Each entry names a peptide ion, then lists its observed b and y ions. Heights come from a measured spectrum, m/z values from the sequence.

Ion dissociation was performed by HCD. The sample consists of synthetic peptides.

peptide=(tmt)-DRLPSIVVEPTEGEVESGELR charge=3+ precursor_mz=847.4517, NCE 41
175.119 64 y1
251.153 18 b2^2
288.203 64 y2
307.695 4 b3^2
345.197 15 b1
356.221 3 b4^2
399.737 63 b5^2
417.246 3 y3
456.279 83 b6^2
474.267 11 y4
488.241 2 y9^2
501.298 23 b2
505.813 100 b7^2
555.348 43 b8^2
561.299 54 y5
614.382 7 b3
619.869 28 b9^2
668.395 4 b10^2
690.342 23 y6
711.435 1 b4
718.919 2 b11^2
783.440 5 b12^2
789.410 33 y7
798.467 21 b5
811.951 3 b13^2
911.551 39 b6
918.453 8 y8
975.474 50 y9
1010.620 30 b7
1104.517 18 y10
1109.688 8 b8
1205.564 19 y11
1238.731 11 b9
1302.617 43 y12
1431.660 5 y13
1530.728 4 y14

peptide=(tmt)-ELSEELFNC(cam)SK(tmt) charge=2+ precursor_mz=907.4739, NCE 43
359.213 100 b1
376.276 24 y1
463.308 22 y2
472.297 34 b2
559.329 25 b3
623.338 19 y3
688.371 37 b4
737.381 19 y4
817.414 63 b5
884.450 15 y5
930.498 21 b6
997.534 6 y6
1077.567 6 b7
1126.576 3 y7
1191.609 4 b8
1342.651 3 y9
1438.672 1 b10

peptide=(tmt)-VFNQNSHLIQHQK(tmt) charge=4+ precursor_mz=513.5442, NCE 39
252.671 1 y2^2
321.200 31 y3^2
329.239 65 b1
376.276 100 y1
378.231 7 y7^3
385.230 3 y4^2
407.242 1 y8^3
441.772 7 y5^2
476.307 51 b2
498.314 15 y6^2
504.334 95 y2
516.614 3 b11^3
528.775 54 b7^2
559.300 1 b12^3
566.843 13 y7^2
585.317 34 b8^2
590.350 46 b3
610.359 10 y8^2
641.393 36 y3
641.859 18 b9^2
667.381 5 y9^2
705.888 13 b10^2
718.409 22 b4
769.452 13 y4
788.431 2 y11^2
832.451 13 b5
882.536 12 y5
919.484 21 b6
995.620 3 y6
1056.542 3 b7

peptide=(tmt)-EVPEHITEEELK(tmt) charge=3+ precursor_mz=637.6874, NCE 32
359.213 2 b1
376.276 17 y1
411.221 100 b5^2
458.281 10 b2
467.763 16 b6^2
489.360 16 y2
518.287 14 b7^2
582.809 9 b8^2
614.343 3 y8^2
618.402 15 y3
647.330 10 b9^2
684.377 47 b4
711.851 10 b10^2
727.390 1 y10^2
747.445 18 y4
768.393 2 b11^2
821.435 16 b5
876.488 17 y5
934.520 3 b6
977.535 50 y6
1090.619 8 y7

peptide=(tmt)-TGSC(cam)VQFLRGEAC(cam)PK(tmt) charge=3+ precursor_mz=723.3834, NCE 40
331.218 20 b1
376.276 55 y1
388.239 9 b2
473.328 100 y2
475.271 15 b3
633.359 19 y3
635.302 56 b4
639.845 13 b9^2
704.396 20 y4
717.890 5 y10^2
732.877 14 b11^2
734.370 42 b5
768.396 9 b12^2
833.439 7 y5
862.429 57 b6
890.460 32 y6
919.466 12 y14^2
1009.497 27 b7
1046.561 7 y7
1122.582 12 b8

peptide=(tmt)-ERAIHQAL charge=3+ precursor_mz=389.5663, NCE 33
132.102 13 y1
203.139 4 y2
258.161 4 b2^2
293.679 5 b3^2
331.198 12 y3
350.221 10 b4^2
418.751 100 b5^2
482.780 30 b6^2
518.298 5 b7^2
586.351 1 b3
699.435 4 b4
836.494 4 b5

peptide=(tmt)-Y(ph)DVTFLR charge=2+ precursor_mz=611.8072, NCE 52
175.119 75 y1
288.203 9 y2
435.271 6 y3
473.200 16 b1
536.319 3 y4
588.227 100 b2
635.388 9 y5
687.295 18 b3
750.414 2 y6
788.343 3 b4

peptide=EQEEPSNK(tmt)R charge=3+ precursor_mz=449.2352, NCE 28
175.119 2 y1
258.108 2 b2
266.692 1 y2^2
323.714 1 y3^2
367.230 5 y4^2
415.756 100 y5^2
480.277 21 y6^2
544.799 51 y7^2
608.828 2 y8^2

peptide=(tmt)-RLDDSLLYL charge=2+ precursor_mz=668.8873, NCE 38
132.102 8 y1
295.165 50 y2
365.208 73 b4^2
386.271 4 b1
408.724 62 b5^2
465.266 100 b6^2
521.808 97 b7^2
603.340 18 b8^2
614.382 10 b3
729.409 22 b4
816.441 17 b5
929.525 44 b6
1042.609 33 b7
1205.673 3 b8

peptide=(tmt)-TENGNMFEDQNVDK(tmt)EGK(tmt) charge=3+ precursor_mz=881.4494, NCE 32
331.218 9 b1
376.276 6 y1
433.297 23 y2
460.302 100 y4^2
517.816 11 y5^2
562.340 10 y3
567.350 7 y6^2
574.303 8 b3
624.372 10 y7^2
631.325 4 b4
688.401 60 y8^2
745.368 12 b5
745.914 16 y9^2
810.436 6 y10^2
876.408 43 b6
883.970 10 y11^2
919.598 8 y4
949.490 7 y12^2
1006.512 2 y13^2
1023.477 7 b7
1034.625 10 y5
1035.022 6 y14^2
1041.004 4 b14^2
1092.044 9 y15^2
1105.525 9 b15^2
1134.036 2 b16^2
1152.519 6 b8
1156.565 5 y16^2
1247.736 3 y7
1267.546 21 b9
1723.743 5 b13

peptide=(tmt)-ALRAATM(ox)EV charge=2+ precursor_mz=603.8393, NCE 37
118.086 31 y1
247.129 22 y2
301.207 64 b1
321.218 42 b4^2
356.737 31 b5^2
407.261 78 b6^2
414.291 42 b2
480.779 33 b7^2
545.300 100 b8^2